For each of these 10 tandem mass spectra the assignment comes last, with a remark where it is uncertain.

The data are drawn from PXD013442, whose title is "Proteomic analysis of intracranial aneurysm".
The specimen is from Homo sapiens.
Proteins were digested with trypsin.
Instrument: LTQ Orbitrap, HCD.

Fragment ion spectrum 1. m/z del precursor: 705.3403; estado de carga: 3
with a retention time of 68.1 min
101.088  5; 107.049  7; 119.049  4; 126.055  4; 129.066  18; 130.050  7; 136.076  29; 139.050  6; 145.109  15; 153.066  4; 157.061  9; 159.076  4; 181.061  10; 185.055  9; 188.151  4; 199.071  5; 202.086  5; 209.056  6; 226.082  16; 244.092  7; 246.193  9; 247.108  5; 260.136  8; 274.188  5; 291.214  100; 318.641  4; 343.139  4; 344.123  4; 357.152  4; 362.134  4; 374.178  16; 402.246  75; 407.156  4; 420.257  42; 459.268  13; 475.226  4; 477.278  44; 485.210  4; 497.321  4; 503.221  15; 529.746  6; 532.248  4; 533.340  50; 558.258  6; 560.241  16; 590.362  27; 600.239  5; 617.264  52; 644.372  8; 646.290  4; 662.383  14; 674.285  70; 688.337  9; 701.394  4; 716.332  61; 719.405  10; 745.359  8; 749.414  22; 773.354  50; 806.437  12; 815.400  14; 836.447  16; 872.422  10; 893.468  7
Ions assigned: y1 +K[iTRAQ4plex] (291.214); y2 +E (420.257); y3 +L (533.340); y4 +E (662.383); y5 +S (749.414); y6 +S (836.447); b1 +[iTRAQ4plex]-D (260.136); b2 +N (374.178); b3 +E (503.221); b4 +N (617.264); b5 +V (716.332); b6 +V (815.400); y1-NH3 (274.188); y2-H2O (402.246); y4-H2O (644.372); b2-NH3 (357.152); b3-H2O (485.210); b4-NH3 (600.239); a3 (475.226); a5 (688.337); internal-NE-H2O (226.082); internal-NE (244.092); imm Y (136.076); cleaved tag (145.109)
Top candidate: [iTRAQ4plex]-DNENVVNE[Carbamidomethyl]YSSELEK[iTRAQ4plex] 0.35; or [iTRAQ4plex]-DNENVVNEYSSELE[Carbamidomethyl]K[iTRAQ4plex] 0.25; or [iTRAQ4plex]-DNENVVNEYSSE[Carbamidomethyl]LEK[iTRAQ4plex] 0.10
The doubt is over which residue is modified.

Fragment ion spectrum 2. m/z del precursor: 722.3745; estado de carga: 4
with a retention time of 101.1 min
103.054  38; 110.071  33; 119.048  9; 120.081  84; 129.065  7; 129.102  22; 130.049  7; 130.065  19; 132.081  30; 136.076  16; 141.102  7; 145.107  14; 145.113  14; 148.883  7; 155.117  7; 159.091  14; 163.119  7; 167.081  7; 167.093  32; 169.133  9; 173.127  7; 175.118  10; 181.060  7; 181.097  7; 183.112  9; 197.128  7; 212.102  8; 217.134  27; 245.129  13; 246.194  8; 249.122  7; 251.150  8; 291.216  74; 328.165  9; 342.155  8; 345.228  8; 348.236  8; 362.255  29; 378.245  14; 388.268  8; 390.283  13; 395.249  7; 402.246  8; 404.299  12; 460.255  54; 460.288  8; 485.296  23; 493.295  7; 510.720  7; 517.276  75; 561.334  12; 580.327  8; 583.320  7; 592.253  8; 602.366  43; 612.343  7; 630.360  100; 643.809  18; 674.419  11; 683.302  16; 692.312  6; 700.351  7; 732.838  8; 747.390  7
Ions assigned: y1 +K[iTRAQ4plex] (291.216); y2 +H[Carbamidomethyl] (485.296); y4 +DF (747.390); y8++ (643.809); y9++ +I (700.351); b2 +[iTRAQ4plex]-SL (345.228); b3 +D (460.255); b4 +G (517.276); b5 +I (630.360); a5 (602.366); internal-AG (129.065); internal-PF-CO (217.134); internal-PF (245.129); internal-FT (249.122); internal-IH (251.150); internal-FH[Carbamidomethyl] (342.155); imm H (110.071); imm F (120.081)
Top candidate: [iTRAQ4plex]-SLDGIPFTVDAGGLIHC[Carbamidomethyl]IEDFH[Carbamidomethyl]K[iTRAQ4plex] 0.40

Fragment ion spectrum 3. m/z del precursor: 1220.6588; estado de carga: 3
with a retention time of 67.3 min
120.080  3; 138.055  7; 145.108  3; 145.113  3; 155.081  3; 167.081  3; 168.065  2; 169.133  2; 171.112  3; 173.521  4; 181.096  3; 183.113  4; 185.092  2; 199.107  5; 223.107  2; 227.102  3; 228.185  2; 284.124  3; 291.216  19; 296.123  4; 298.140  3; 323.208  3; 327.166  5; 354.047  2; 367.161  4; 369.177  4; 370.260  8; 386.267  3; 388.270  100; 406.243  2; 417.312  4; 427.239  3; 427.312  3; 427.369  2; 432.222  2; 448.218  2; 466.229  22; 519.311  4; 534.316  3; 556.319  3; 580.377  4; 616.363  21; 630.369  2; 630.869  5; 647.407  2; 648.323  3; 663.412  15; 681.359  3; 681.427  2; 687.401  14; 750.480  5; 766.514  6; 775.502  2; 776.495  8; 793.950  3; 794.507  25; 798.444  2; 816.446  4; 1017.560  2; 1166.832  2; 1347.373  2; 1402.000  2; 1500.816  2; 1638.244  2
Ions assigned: y1 +K[iTRAQ4plex] (291.216); y2 +P (388.270); y3 +M (519.311); y4 +P (616.363); y5 +A (687.401); y6 +E (816.446); b1 +[iTRAQ4plex]-K[iTRAQ4plex] (417.312); b2 +Y (580.377); b3 +T (681.427); b4 +L (794.507); b9++ (630.369); y2-H2O (370.260); y6-H2O (798.444); y9-H2O++ (556.319); b3-H2O (663.412); b4-H2O (776.495); a4 (766.514); internal-PG (155.081); internal-SP-H2O (167.081); internal-PT-CO (171.112); internal-PT-H2O (181.096); internal-SP (185.092); internal-PT (199.107); internal-PE (227.102); internal-PEG (284.124); internal-EAP (298.140); internal-PTQ (327.166); internal-PGVD (369.177); internal-PPGVD (466.229); b9++ isotope (630.869)
Top candidate: [iTRAQ4plex]-K[iTRAQ4plex]YTLPPGVDPTQVSSSLSPEGTLTVEAPMPK[iTRAQ4plex] selected as M+1 0.85

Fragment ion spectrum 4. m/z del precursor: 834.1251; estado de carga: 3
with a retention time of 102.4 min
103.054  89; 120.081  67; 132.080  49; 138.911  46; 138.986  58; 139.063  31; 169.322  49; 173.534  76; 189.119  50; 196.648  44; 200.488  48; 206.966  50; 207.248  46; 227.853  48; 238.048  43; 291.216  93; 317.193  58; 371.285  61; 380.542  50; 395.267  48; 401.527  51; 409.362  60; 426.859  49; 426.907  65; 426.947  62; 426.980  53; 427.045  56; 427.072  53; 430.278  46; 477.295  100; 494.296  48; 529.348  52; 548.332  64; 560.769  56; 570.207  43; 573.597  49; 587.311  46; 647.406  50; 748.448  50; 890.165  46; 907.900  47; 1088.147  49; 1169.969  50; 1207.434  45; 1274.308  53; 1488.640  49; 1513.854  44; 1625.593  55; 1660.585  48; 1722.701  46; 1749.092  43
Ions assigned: y1 +K[iTRAQ4plex] (291.216); y2 +W (477.295); y3 +A (548.332); y4 +V (647.406); y5 +T (748.448); b2 +[iTRAQ4plex]-AT (317.193); b3 +L (430.278); b4 +V (529.348); imm F (120.081)
Top candidate: [iTRAQ4plex]-ATLVC[Carbamidomethyl]LISDFYPGAVTVAWK[iTRAQ4plex] selected as M+1 0.90

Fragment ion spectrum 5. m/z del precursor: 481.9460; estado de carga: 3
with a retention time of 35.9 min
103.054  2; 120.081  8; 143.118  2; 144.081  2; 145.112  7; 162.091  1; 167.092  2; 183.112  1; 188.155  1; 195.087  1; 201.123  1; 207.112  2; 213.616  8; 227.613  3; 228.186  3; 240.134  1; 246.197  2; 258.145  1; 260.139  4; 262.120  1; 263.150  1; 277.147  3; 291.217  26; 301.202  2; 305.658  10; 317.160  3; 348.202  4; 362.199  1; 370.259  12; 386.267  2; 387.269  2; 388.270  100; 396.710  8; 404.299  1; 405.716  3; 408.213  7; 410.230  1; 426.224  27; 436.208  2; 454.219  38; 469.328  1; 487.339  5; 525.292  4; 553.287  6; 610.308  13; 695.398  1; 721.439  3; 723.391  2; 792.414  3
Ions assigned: y1 +K[iTRAQ4plex] (291.217); y2 +P (388.270); y3 +V (487.339); y5 +SF (721.439); b1 +[iTRAQ4plex]-N[Deamidated] (260.139); b2 +G (317.160); b3 +H (454.219); b3++ (227.613); b4 +V (553.287); b4++ (277.147); b5 +G (610.308); b5++ (305.658); b6 +I (723.391); b6++ (362.199); b7++ +S (405.716); y2-H2O (370.259); y3-H2O (469.328); b3-H2O (436.208); b7-H2O (792.414); b7-H2O++ (396.710); a3 (426.224); a4 (525.292); a6 (695.398); internal-GH-CO (167.092); internal-IS-H2O (183.112); internal-GH (195.087); internal-IS (201.123); internal-GIS-H2O (240.134); internal-GIS (258.145); imm F (120.081)
Top candidate: [iTRAQ4plex]-N[Deamidated]GHVGISFVPK[iTRAQ4plex] 0.99

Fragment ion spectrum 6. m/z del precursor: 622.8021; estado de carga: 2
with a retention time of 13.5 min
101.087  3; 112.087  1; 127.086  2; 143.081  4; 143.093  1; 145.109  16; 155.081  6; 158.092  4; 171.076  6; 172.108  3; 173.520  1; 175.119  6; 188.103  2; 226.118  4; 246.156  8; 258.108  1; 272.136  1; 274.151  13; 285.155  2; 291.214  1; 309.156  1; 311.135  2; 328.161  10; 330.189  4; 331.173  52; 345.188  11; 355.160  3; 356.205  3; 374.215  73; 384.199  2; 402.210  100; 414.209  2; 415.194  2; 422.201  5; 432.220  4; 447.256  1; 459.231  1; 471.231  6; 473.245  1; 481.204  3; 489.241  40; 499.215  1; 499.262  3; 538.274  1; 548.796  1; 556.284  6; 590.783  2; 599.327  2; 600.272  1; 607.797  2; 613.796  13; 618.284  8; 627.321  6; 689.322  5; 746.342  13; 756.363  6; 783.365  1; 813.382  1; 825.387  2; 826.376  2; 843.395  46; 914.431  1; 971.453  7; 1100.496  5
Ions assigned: y1 +R (175.119); y3 +P[Oxidation]G (345.188); y4 +S (432.220); y5 +G (489.241); y6 +E (618.284); y7 +A (689.322); y8 +G (746.342); y9 +P (843.395); y9++ (422.201); y10 +A (914.431); y11 +G (971.453); b1 +[iTRAQ4plex]-E (274.151); b2 +G (331.173); b3 +A (402.210); b4 +P (499.262); b5 +G (556.284); b6 +A (627.321); b7 +E (756.363); b8 +G (813.382); y1-NH3 (158.092); y3-NH3 (328.161); y4-H2O (414.209); y4-NH3 (415.194); y5-H2O (471.231); y6-H2O (600.272); y9-H2O (825.387); b3-H2O (384.199); b5-H2O (538.274); a1 (246.156); a3 (374.215); a6 (599.327); precursor-H2O++ (613.796); internal-PG-CO (127.086); internal-P[Oxidation]G-CO (143.081); internal-PG (155.081); internal-P[Oxidation]G (171.076); internal-GAP (226.118); internal-GAE (258.108); internal-PGAE (355.160); internal-PGAEGS (499.215); imm R-NH3 (112.087); cleaved tag (145.109)
Top candidate: [iTRAQ4plex]-EGAPGAEGSP[Oxidation]GR 0.75

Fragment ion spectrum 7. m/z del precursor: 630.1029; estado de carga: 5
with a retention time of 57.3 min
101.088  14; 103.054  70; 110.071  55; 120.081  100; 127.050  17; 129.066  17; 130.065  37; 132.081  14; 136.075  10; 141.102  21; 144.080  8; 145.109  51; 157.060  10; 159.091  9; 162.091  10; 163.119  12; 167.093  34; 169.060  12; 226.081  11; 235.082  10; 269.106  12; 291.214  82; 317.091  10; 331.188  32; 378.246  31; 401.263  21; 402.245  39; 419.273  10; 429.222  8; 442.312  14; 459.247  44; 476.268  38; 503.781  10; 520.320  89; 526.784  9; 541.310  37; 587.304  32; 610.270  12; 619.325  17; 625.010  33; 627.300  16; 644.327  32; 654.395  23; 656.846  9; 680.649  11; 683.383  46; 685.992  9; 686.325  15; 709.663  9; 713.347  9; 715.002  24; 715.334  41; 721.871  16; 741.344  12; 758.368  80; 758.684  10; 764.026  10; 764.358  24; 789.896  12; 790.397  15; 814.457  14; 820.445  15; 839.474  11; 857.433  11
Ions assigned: y1 +K[iTRAQ4plex] (291.214); y2 +Q (419.273); y3 +T (520.320); y4 +Y (683.383); y5 +H (820.445); y9++ (656.846); y11++ +HE (789.896); y15+++ (685.992); y16+++ +S (715.002); y17+++ +F (764.026); b1 +[iTRAQ4plex]-W (331.188); b2 +Q (459.247); b3 +Q (587.304); b4 +G (644.327); b5 +N (758.368); b6 +V (857.433); y2-H2O (401.263); y2-NH3 (402.245); b4-NH3 (627.300); b5-NH3 (741.344); internal-MH (269.106); imm H (110.071); imm F (120.081); imm Y (136.075); imm W (159.091); cleaved tag (145.109); y15+++ isotope (686.325); y16+++ isotope (715.334); y17+++ isotope (764.358); y11++ isotope (790.397)
Top candidate: [iTRAQ4plex]-WQQGNVFSC[Carbamidomethyl]SVMHEALH[Carbamidomethyl]NHYTQK[iTRAQ4plex] 0.50; or [iTRAQ4plex]-WQQGNVFSC[Carbamidomethyl]SVMH[Carbamidomethyl]EALHNHYTQK[iTRAQ4plex] 0.15
The doubt is over which residue is modified.

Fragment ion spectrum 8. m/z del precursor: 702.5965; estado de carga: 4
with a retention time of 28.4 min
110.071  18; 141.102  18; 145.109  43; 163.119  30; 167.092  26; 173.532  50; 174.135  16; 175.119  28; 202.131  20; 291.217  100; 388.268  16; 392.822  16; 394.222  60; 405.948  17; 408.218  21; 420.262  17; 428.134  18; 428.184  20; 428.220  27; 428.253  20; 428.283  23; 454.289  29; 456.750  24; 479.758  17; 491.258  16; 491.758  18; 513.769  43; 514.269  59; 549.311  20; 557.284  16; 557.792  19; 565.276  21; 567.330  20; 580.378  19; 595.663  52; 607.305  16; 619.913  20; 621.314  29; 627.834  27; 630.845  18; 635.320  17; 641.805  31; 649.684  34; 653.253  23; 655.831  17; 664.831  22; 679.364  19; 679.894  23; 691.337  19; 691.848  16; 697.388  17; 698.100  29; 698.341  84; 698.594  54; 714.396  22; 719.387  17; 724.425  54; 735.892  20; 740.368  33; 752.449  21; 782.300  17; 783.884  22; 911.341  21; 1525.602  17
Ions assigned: y1 +R (175.119); y5 (653.253); y6 +E (782.300); y7 +E (911.341); y9++ +K[iTRAQ4plex]V (641.805); y10++ +V (691.337); y13+++ +QSP (565.276); b1 +[iTRAQ4plex]-G (202.131); b6++ (408.218); b7++ +P (456.750); b8++ +N (513.769); b9++ +S (557.284); b10++ +Q (621.314); b11++ +S (664.831); b3-NH3 (454.289); b11-H2O++ (655.831); a1 (174.135); precursor-NH3++++ (698.100); cleaved tag (145.109); b8++ isotope (514.269)
Top candidate: [iTRAQ4plex]-GLRPSC[Carbamidomethyl]PNSQSPVK[iTRAQ4plex]VEETC[Carbamidomethyl]GC[Carbamidomethyl]R selected as M+1 0.99

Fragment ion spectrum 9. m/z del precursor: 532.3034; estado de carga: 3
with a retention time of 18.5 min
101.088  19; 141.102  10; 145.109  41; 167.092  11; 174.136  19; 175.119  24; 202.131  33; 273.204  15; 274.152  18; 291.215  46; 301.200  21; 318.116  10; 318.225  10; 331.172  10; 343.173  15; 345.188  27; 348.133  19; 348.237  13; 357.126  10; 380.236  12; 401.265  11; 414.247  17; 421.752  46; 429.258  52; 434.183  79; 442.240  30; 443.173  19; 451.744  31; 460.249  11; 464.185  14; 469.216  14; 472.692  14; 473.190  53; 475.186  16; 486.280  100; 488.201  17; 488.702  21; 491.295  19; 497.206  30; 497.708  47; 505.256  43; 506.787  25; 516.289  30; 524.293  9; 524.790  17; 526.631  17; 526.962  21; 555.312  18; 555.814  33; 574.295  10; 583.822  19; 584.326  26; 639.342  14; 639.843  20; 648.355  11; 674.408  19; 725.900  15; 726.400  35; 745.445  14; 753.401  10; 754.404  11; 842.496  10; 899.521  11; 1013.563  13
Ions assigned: y1 +R (175.119); y3 +P[Oxidation]G (345.188); y5 +GK[iTRAQ4plex] (674.408); y6 +A (745.445); y7 +P (842.496); y7++ (421.752); y8 +G (899.521); y9++ +P[Oxidation] (506.787); y10++ +P (555.312); y11++ +G (583.822); b1 +[iTRAQ4plex]-G (202.131); b2 +V (301.200); b3 +Q (429.258); b4 +G (486.280); b7 +PP[Oxidation]G (753.401); y12-NH3++ (639.342); a1 (174.136); a2 (273.204); a3 (401.265); precursor-NH3+++ (526.631); cleaved tag (145.109); precursor-NH3+++ isotope (526.962); y11++ isotope (584.326); y12-NH3++ isotope (639.843)
Top candidate: [iTRAQ4plex]-GVQGPP[Oxidation]GPAGK[iTRAQ4plex]P[Oxidation]GR 0.75

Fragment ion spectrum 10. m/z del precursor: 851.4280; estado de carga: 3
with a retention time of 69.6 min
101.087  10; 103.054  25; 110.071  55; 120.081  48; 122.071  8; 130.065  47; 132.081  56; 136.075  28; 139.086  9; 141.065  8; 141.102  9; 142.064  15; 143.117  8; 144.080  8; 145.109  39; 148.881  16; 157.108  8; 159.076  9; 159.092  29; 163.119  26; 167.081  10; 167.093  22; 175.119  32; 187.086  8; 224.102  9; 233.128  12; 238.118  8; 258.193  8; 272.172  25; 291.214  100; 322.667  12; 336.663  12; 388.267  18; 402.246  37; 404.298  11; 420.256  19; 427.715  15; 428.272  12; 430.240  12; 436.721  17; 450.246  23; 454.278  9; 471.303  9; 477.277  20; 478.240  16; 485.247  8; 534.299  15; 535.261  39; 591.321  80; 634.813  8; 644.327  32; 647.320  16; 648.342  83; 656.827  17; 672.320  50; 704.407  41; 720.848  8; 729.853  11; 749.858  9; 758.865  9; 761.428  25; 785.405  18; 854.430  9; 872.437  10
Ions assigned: y1 +K[iTRAQ4plex] (291.214); y2 +E (420.256); y3 +N (534.299); y4 +G (591.321); y5 +L (704.407); b3 +[iTRAQ4plex]-EGF (478.240); b4 +G (535.261); b5 +H (672.320); b5++ (336.663); b6 +L (785.405); b7 +S (872.437); b7++ (436.721); b8++ +P (485.247); y2-H2O (402.246); b7-H2O (854.430); b7-H2O++ (427.715); a3 (450.246); a5 (644.327); internal-TG-H2O (141.065); internal-TG (159.076); imm H (110.071); imm F (120.081); imm W (159.092); cleaved tag (145.109)
Top candidate: [iTRAQ4plex]-EGFGHLSPTGTTE[Carbamidomethyl]FWLGNEK[iTRAQ4plex] 0.35; or [iTRAQ4plex]-EGFGHLSPTGTTEFWLGNE[Carbamidomethyl]K[iTRAQ4plex] 0.20
The doubt is over which residue is modified.